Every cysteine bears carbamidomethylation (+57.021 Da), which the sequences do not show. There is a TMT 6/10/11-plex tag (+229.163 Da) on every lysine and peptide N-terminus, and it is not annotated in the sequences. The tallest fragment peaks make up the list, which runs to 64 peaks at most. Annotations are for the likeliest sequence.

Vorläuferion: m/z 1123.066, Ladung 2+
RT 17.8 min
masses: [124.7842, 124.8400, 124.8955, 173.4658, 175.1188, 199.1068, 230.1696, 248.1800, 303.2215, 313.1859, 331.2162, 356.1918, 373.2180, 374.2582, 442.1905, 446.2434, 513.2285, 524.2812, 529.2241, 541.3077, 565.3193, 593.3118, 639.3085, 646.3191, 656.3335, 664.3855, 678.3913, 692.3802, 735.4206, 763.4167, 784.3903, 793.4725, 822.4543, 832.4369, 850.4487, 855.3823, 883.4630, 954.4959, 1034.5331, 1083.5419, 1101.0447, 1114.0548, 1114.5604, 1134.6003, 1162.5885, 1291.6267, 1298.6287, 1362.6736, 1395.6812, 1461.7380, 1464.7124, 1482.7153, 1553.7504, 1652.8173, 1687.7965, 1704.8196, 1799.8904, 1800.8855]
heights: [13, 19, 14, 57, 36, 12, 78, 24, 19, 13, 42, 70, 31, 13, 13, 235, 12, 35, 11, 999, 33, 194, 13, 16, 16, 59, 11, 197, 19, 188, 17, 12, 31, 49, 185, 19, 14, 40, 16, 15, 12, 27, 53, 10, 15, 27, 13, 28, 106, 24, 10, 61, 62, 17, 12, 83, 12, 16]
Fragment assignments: y1 +R = 175.1188 | y3 +PT = 373.2180 | y5 +PA = 541.3077 | y6 +D = 656.3335 | y7 +Q = 784.3903 | y8 +V = 883.4630 | y9 +A = 954.4959 | y10 +E = 1083.5419 | y12 +SQ = 1298.6287 | y13 +P = 1395.6812 | y14 +S = 1482.7153 | y15 +A = 1553.7504 | y16 +V = 1652.8173 | y17 +F = 1799.8904 | b1 +T = 331.2162 | b2 +D = 446.2434 | b3 +F = 593.3118 | b4 +V = 692.3802 | b5 +A = 763.4167 | b6 +S = 850.4487 | b8 +PS = 1034.5331 | b9 +Q = 1162.5885 | b10 +E = 1291.6267 | b11 +A = 1362.6736 | b12 +V = 1461.7380 | b14 +QD = 1704.8196 | y3-NH3 = 356.1918 | y5-NH3 = 524.2812 | y6-NH3 = 639.3085 | y14-H2O = 1464.7124 | b6-H2O = 832.4369 | b14-NH3 = 1687.7965 | a1 = 303.2215 | a3 = 565.3193 | a4 = 664.3855 | a5 = 735.4206 | a6 = 822.4543 | a9 = 1134.6003 | p-H2O^2 = 1114.0548 | p-NH3^2 = 1114.5604 | PT internal = 199.1068 | PSQE internal = 442.1905 | PSQEA internal = 513.2285 | tag ion = 230.1696 | y17 13C = 1800.8855
Matches: {"TDFVASPSQEAVQDPAPTR": "99%"}
Molecular formula: C94[13C]4H154N25[15N]O34
Bonds covered: 16 of 18
Residues the ladder does not order: P15-A16, P17-T18

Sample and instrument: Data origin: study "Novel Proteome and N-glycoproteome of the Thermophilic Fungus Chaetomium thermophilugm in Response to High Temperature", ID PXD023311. Origin (species): Thermochaetoides thermophila. Conditions of this sample: strain: CGMCC 3.17990; material: mycelium; medium: CCM medium; time: 3 days growth; temperature: 30, 50 and 55 °C mixed in one TMT set; fraction: 7. Proteins were proteolysed with trypsin. Data were collected with HCD fragmentation on Q Exactive Plus.